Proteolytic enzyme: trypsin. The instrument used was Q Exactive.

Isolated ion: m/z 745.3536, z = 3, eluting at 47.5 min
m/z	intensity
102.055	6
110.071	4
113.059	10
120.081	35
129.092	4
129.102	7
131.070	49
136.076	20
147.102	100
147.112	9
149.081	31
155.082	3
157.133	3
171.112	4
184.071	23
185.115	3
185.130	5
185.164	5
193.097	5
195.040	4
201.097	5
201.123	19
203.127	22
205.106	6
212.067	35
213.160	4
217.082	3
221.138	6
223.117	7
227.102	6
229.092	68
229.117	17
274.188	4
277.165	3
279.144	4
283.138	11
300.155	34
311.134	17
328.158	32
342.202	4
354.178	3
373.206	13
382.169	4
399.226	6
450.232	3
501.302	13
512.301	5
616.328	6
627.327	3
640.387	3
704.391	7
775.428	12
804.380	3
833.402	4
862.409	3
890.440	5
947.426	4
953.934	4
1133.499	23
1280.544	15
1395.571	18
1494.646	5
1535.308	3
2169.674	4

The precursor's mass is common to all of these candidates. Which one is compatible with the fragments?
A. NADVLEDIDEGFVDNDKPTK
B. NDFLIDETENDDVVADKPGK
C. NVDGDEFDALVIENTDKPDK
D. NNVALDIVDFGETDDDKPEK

D (NNVALDIVDFGETDDDKPEK).

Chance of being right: 99%
Peak assignments:
E immonium	102.055
F immonium	120.081
y1-H2O	129.102
y1	147.112
internal VA	171.112
internal IV-CO	185.164
a2	201.097
internal LD-CO	201.123
b2-NH3	212.067
internal IV	213.160
internal TD	217.082
internal PE	227.102
b2	229.092
internal LD	229.117
y5-NH3^2	300.155
b3-NH3	311.134
b3	328.158
internal LDI	342.202
y3	373.206
b4-NH3	382.169
y4	501.302
y5	616.328
y14^2	804.380
y8	947.426
y17^2	953.934
y10	1133.499
y11	1280.544
y12	1395.571
y13	1494.646